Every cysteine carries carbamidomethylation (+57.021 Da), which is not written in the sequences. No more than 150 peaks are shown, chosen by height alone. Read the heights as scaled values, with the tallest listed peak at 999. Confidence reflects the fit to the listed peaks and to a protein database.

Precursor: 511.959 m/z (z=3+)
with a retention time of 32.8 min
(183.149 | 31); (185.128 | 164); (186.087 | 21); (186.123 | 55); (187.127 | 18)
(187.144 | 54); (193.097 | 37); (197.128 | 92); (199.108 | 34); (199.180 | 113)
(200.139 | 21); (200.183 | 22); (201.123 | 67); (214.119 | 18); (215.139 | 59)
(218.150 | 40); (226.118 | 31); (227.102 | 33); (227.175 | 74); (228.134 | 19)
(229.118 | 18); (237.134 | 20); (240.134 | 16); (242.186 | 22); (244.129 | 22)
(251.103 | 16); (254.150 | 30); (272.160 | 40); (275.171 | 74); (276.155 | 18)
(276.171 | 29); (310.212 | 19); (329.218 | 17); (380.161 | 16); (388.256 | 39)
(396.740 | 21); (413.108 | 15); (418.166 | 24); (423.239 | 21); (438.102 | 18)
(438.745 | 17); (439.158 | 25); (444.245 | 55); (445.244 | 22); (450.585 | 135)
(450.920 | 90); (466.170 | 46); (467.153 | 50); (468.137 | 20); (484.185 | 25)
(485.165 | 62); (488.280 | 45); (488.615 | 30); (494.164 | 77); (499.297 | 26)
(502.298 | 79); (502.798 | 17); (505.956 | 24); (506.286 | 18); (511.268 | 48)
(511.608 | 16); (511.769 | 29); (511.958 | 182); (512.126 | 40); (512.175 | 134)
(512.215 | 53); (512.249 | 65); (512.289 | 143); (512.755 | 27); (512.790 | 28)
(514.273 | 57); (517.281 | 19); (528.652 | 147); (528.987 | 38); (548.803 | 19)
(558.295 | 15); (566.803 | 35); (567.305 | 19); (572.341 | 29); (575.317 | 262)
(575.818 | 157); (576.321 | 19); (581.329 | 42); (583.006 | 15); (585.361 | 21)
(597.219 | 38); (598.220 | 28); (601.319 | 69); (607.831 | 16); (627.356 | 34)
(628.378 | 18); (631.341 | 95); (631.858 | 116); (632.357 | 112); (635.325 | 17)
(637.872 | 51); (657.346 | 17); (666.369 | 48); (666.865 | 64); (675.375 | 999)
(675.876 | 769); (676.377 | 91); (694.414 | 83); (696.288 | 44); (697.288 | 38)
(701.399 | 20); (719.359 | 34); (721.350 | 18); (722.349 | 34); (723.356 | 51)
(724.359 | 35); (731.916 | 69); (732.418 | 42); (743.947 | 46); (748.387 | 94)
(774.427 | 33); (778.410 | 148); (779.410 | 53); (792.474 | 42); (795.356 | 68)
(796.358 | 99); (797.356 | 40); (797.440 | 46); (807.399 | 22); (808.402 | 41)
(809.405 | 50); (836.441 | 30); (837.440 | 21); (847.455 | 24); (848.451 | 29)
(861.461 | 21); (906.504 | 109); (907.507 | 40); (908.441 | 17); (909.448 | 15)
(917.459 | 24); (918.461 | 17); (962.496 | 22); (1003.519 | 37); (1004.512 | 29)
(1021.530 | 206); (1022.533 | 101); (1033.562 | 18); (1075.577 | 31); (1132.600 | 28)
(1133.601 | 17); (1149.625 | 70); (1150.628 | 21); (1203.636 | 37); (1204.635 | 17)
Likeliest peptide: AISLKDKFENLGAK [99%]
Elemental formula: C69H116N18O21
Matched intensity: 56%
Cleavages seen: 12 of 13
Stretches of unproven order: A13-K14
Fragment ions: y12++ (675.375) | y12++ isotope (675.876) | y10++ (575.317) | y9 (1021.530) | prec+++ (511.958) | b2 (185.128) | y10++ isotope (575.818) | y7 (778.410) | y12+++ (450.585) | y11++ (631.858) | y11++ isotope (632.357) | y8 (906.504) | y9 isotope (1022.533) | y6 (631.341) | y12++ 2nd isotope (676.377) | y12+++ isotope (450.920) | y5 (502.298) | y3 (275.171) | y10 (1149.625) | y13++ (731.916) | y2-NH3 (201.123) | y12-NH3++ (666.865) | internal SLKD (444.245) | y7 isotope (779.410) | y12-H2O++ (666.369) | y13+++ (488.280) | y13++ isotope (732.418) | y2 (218.150) | y8 isotope (907.507) | b3 (272.160) | y4 (388.256) | y9-H2O (1003.519) | y10-NH3++ (566.803) | y13+++ isotope (488.615) | b3-H2O (254.150) | internal KF (276.171) | y10-NH3 (1132.600) | prec-H2O+++ (505.956) | internal SLKD isotope (445.244) | internal KD (244.129) | internal LK (242.186) | y10 isotope (1150.628) | y2-H2O (200.139) | y10++ 2nd isotope (576.321) | y10-NH3++ isotope (567.305) | internal NL (228.134) | prec-H2O+++ isotope (506.286) | internal SLK (329.218) | y10-NH3 isotope (1133.601)

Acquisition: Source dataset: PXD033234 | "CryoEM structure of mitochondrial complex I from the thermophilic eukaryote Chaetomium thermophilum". Source organism: Thermochaetoides thermophila. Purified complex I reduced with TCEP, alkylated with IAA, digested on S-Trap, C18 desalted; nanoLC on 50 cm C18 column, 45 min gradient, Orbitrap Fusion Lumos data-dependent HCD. Experimental condition: material: purified mitochondrial complex I. Peptides were generated by digestion with trypsin. These are HCD spectra acquired on Orbitrap Fusion Lumos.